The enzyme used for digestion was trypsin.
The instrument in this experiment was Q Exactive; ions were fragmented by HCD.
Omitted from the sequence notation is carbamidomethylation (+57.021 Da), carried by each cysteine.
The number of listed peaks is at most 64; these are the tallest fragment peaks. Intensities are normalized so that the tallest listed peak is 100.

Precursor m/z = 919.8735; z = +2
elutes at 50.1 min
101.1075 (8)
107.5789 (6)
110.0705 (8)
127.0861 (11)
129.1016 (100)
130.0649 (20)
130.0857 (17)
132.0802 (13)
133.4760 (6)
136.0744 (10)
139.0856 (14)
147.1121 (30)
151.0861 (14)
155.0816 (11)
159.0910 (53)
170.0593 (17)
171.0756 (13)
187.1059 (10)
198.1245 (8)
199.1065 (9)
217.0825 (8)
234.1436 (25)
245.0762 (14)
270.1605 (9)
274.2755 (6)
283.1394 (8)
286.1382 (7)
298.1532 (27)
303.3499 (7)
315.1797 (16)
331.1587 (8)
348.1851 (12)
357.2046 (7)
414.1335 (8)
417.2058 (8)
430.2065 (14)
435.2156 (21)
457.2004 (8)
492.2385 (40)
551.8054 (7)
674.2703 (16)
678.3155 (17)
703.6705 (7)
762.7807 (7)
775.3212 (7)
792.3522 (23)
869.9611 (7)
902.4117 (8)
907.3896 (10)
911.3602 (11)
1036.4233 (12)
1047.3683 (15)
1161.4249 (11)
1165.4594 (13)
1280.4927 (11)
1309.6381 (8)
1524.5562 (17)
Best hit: KWDEDEEDNWGSNSK (prob. 0.99)
Mods: none | Molecular formula: C77H107N21O32 | Precursor error: -3.6 ppm | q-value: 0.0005 | Order not shown by the fragments: K1-W2
Ions assigned: a1 (101.11) | y1-H2O (129.10) | y1-NH3 (130.09) | y1 (147.11) | Imm-W (159.09) | internal DE-CO (217.08) | y2 (234.14) | internal DE (245.08) | b2-NH3 (298.15) | b2 (315.18) | y3-NH3 (331.16) | y3 (348.19) | y4-H2O (417.21) | b3 (430.21) | y4 (435.22) | y5 (492.24) | b5 (674.27) | y6 (678.32) | y13++ (762.78) | y7-NH3 (775.32) | y7 (792.35) | y8 (907.39) | precursor-NH3++ (911.36) | y9 (1036.42) | b8 (1047.37) | b9 (1161.42) | y10 (1165.46) | y11 (1280.49) | y13 (1524.56)